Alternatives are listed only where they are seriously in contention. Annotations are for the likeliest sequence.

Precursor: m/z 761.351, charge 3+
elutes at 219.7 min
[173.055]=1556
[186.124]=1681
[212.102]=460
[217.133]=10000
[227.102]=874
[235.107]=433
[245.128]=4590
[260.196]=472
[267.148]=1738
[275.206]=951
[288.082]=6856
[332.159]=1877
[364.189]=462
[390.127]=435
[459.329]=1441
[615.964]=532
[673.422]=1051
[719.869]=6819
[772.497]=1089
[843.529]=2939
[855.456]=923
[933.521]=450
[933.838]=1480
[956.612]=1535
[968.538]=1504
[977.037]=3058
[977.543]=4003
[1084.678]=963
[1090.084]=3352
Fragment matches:
- y2 +LK, 260.196
- y7, 855.456
- y8 +L, 968.538
- y12²⁺, 719.869
- b2 +DG, 173.055
- b3 +D, 288.082
Peptide: DGDFFFDPNMQLTDHLELK
Reliability: 90%
Runners-up: none
Mods: none
Calculated monoisotopic mass: 2281.0361 Da
Matched intensity: 29%
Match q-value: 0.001
Organism: Pseudomonas putida
Observed mass: 2281.031 Da
Stretches of unproven order: D1-G2, F4-D7, P8-Q11, T13-E17, L18-K19

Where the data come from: The sample was sourced from Pseudomonas putida KT2440. Conditions of this sample: strain: PaW85 (KT2440 isogenic); material: whole cells; genotype: rluA deletion; medium: M9 glucose + casamino acids; time: mid-log phase. Peptides were produced with trypsin as the protease. Run on LTQ Orbitrap XL.